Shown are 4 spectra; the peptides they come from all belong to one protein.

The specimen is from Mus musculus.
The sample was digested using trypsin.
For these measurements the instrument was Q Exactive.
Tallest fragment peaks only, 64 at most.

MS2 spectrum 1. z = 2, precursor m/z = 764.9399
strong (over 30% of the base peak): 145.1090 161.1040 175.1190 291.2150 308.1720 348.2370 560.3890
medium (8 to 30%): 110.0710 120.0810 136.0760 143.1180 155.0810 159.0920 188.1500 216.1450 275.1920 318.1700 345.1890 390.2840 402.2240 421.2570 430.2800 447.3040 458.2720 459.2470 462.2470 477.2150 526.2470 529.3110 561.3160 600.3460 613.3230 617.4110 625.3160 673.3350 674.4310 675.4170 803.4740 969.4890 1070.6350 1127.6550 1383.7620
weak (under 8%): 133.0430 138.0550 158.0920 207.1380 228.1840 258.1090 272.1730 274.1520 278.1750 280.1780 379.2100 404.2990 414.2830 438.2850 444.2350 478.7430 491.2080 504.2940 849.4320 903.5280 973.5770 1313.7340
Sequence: (itraq4)-AWGPGLEGGIVGK(itraq4) (99%)
Peak assignments:
whole tag 145.1090
immonium W 159.0920
a1 188.1500
b1 216.1450
y1 291.2150
y2 348.2370
b2 402.2240
y3-NH3 430.2800
y3 447.3040
b3 459.2470
y4 560.3890
b5 613.3230
y5 617.4110
y6 674.4310
y7 803.4740
b9 969.4890
y9 973.5770
y10 1070.6350
y11 1127.6550
y12 1313.7340

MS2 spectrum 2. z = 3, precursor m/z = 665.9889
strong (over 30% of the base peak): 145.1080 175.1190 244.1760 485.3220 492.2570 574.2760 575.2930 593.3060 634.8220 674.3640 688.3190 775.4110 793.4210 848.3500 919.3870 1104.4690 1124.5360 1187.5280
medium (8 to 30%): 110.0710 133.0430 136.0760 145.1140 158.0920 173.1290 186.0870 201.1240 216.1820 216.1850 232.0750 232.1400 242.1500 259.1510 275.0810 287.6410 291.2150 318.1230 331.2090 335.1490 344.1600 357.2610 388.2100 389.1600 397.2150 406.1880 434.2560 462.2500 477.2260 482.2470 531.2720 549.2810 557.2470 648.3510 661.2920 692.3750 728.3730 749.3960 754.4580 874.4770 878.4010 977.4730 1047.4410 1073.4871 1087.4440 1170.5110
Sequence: (itraq4)-SPYTVTVGQAC(cam)NPAAC(cam)R (99%)
Peak assignments:
immonium C(cam) 133.0430
immonium Y 136.0760
whole tag 145.1080
y1-NH3 158.0920
internal TV-CO 173.1290
y1 175.1190
internal GQ 186.0870
internal TV 201.1240
internal AC(cam) 232.0750
b1 232.1400
internal C(cam)N 275.0810
y5++ 287.6410
y2-NH3 318.1230
y2 335.1490
y3-NH3 389.1600
y3 406.1880
y4 477.2260
b3 492.2570
y5-NH3 557.2470
y5 574.2760
b4-H2O 575.2930
b4 593.3060
b5-H2O 674.3640
y6 688.3190
b5 692.3750
b6-H2O 775.4110
b6 793.4210
y7 848.3500
b7-H2O 874.4770
y8 919.3870
y9 1047.4410
y10-NH3 1087.4440
y10 1104.4690

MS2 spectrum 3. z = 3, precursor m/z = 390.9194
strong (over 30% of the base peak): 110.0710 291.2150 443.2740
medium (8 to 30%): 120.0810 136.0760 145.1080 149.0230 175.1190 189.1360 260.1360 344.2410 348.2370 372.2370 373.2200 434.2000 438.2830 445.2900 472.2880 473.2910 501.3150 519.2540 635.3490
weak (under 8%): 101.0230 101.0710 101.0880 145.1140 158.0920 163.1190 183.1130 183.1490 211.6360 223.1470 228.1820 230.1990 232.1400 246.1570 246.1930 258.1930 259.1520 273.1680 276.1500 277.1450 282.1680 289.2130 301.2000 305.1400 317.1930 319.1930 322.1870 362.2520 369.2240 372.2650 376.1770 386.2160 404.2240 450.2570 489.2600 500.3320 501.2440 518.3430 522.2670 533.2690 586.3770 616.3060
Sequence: (itraq4)-AGVAPLQVK(itraq4) (95%)
Peak assignments:
immonium Q 101.0710
whole tag 145.1080
b2 273.1680
y1 291.2150
a3 344.2410
b3 372.2370
b4 443.2740
y3-H2O 500.3320
y3-NH3 501.3150
y3 518.3430

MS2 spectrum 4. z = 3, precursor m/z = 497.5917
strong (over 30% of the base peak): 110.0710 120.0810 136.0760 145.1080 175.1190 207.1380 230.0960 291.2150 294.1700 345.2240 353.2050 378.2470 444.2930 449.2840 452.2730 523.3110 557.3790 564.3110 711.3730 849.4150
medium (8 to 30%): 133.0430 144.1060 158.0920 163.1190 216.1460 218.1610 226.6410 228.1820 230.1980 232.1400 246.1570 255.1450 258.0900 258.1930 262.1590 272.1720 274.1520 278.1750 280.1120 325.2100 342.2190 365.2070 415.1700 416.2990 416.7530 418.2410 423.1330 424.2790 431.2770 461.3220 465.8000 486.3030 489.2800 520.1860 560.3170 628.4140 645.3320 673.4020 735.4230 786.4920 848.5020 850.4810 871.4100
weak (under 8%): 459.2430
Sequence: (itraq4)-AHVAPC(cam)FDASK(itraq4) (99%)
Peak assignments:
immonium H 110.0710
immonium F 120.0810
immonium C(cam) 133.0430
whole tag 145.1080
b1 216.1460
b3++ 226.6410
internal PC(cam)-CO 230.0960
internal PC(cam) 258.0900
b4++ 262.1590
y1 291.2150
a2 325.2100
b2 353.2050
y2 378.2470
internal C(cam)FD 423.1330
a3 424.2790
y3-H2O 431.2770
y3 449.2840
b3 452.2730
internal PC(cam)FD 520.1860
b4 523.3110
y4 564.3110
y5 711.3730
y6 871.4100

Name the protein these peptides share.
Filamin-A (Flna, Q8BTM8).